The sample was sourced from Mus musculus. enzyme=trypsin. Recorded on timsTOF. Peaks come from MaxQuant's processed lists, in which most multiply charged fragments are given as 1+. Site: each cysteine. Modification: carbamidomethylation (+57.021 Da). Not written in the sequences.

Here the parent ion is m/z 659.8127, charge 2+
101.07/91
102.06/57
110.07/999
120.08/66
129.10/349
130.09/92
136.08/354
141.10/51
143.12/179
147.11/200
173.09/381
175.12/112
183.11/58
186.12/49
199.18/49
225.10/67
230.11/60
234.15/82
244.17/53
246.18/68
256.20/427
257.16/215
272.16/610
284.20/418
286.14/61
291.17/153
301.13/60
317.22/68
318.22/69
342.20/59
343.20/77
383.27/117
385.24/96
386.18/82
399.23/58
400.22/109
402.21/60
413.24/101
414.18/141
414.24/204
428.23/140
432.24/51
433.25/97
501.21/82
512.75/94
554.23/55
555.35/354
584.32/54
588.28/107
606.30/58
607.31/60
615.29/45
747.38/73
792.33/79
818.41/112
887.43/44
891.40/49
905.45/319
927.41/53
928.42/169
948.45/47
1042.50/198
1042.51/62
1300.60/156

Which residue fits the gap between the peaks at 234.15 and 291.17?
The two peaks differ by 57.02; this matches glycine (G), residue mass 57.02.

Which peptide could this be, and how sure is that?
(+42.01)-AYHSAYGVHGSK
Confidence in the match: 0.99

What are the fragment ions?
immonium H: 110.07
y1-18: 129.10
y1-17: 130.09
immonium Y: 136.08
y1: 147.11
y2: 234.15
y3: 291.17
a3: 386.18
b3: 414.18
y4: 428.23
b4: 501.21
y10-18^2: 512.75
b5-18: 554.23
y6: 584.32
y7: 747.38
b7: 792.33
y8: 818.41
y9-18: 887.43
b8: 891.40
y9: 905.45
y10: 1042.50

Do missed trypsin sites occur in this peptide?
No, none.